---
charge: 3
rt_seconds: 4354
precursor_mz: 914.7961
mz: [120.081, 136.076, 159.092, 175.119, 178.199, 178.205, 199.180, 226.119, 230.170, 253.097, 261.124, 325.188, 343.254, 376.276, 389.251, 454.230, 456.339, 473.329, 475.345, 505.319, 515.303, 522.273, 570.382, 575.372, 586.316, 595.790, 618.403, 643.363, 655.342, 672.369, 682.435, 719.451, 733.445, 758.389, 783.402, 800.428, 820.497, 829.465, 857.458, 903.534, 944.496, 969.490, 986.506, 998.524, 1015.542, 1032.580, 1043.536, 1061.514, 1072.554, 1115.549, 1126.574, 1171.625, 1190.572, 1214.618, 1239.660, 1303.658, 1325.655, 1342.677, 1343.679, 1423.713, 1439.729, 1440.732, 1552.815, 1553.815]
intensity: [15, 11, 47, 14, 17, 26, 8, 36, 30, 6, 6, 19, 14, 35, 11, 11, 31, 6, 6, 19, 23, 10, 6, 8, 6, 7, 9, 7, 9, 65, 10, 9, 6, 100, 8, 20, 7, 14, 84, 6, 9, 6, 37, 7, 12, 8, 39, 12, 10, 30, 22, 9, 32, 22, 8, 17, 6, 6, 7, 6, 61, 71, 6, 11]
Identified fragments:
758.389,b5
857.458,b6
1440.732,y12 isotope
672.369,y6
1439.729,y12
159.092,W immonium
1043.536,b7
986.506,y8
226.119,internal PQ
1190.572,b8
1115.549,y9
230.170,whole tag
515.303,b3
1126.574,b8-CH4SO
1214.618,y10
800.428,y7
325.188,internal PQV
1303.658,b9
343.254,b1
175.119,y1
829.465,a6
1015.542,a7
454.230,internal PQVE
389.251,y3
1553.815,y13 isotope
655.342,y6-NH3
1239.660,b9-CH4SO
783.402,y7-NH3
643.363,b4
1343.679,y11 isotope
1552.815,y13
1342.677,y11
1325.655,y11-NH3
Putative peptide: [TMT6plex]-LGDQDVWM[Oxidation]LPQVEWQPGETLR, 99%
Elemental formula: C120[13C]4H189N30[15N]O37S | Calculated monoisotopic mass: 2741.3686 Da | Precursor mass error: -0.8 ppm | Intensity explained: 73% | Measured neutral mass: 2741.366 Da | Order taken from the database: G2-D3, P16-E18, T19-L20

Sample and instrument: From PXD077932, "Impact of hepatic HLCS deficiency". The sample was prepared from Mus musculus. Study of how liver-specific loss of the biotin ligase Hlcs, which removes all biotin-dependent carboxylation, changes the liver proteome. Livers of 24 h fasted Hlcs floxed mice injected with eGFP (control) or iCre virus were pooled in one TMT 10-plex set and fractionated into 24 fractions. Enzyme used for proteolysis: trypsin. Spectra were recorded on Orbitrap Fusion Lumos using HCD fragmentation.